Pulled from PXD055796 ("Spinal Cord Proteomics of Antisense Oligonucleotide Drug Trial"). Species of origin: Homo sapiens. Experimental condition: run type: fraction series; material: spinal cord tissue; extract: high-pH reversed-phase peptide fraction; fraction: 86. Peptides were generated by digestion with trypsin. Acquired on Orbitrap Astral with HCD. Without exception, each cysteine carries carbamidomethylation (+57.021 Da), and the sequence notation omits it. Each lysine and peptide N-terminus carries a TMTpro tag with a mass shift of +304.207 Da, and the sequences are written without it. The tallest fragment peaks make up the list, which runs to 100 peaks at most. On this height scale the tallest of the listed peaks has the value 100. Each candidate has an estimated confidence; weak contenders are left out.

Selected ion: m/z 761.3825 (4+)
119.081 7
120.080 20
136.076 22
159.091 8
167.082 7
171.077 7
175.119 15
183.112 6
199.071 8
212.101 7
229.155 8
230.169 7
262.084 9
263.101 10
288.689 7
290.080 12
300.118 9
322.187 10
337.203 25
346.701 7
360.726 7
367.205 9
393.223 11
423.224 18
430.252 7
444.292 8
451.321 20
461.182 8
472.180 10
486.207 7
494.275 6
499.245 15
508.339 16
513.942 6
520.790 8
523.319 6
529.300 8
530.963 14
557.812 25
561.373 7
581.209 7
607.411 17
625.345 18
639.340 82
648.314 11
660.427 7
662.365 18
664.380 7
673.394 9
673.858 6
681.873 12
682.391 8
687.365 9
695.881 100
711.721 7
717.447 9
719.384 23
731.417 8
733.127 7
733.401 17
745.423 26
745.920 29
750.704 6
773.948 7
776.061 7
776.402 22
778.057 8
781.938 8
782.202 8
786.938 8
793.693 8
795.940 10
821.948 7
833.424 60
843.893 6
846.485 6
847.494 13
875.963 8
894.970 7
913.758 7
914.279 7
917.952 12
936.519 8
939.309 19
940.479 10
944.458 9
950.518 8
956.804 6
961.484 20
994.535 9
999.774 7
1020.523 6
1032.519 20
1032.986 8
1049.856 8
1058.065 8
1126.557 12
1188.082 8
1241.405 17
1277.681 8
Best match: RPN[Deamidated]GDIVGYLVTCEMAQGGGPATAFR (confidence 98%)
Monoisotopic mass: 3041.5024 Da | Intensity explained: 52% | Bond coverage: 20 of 25 | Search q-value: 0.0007 | Taxon: Homo sapiens | Precursor neutral mass: 3041.501 Da
Ion assignments:
120.08,immonium F
136.08,immonium Y
175.12,y1
212.10,GGP internal
262.08,TC internal
290.08,CE internal
322.19,y2
337.20,b3++
393.22,y3
423.22,b5++
494.28,y4
520.79,b7-NH3++
529.30,b7++
557.81,b8++
639.34,b9++
662.37,y6
673.39,b3
687.37,b10-NH3++
695.88,b10++
719.38,y7
745.42,b11++
745.92,b11++ 13C
776.40,y8
786.94,b12-H2O++
795.94,b12++
833.42,y9
875.96,b13++
940.48,b14++
944.46,y10-NH3
961.48,y10
1032.52,y11
1277.68,b9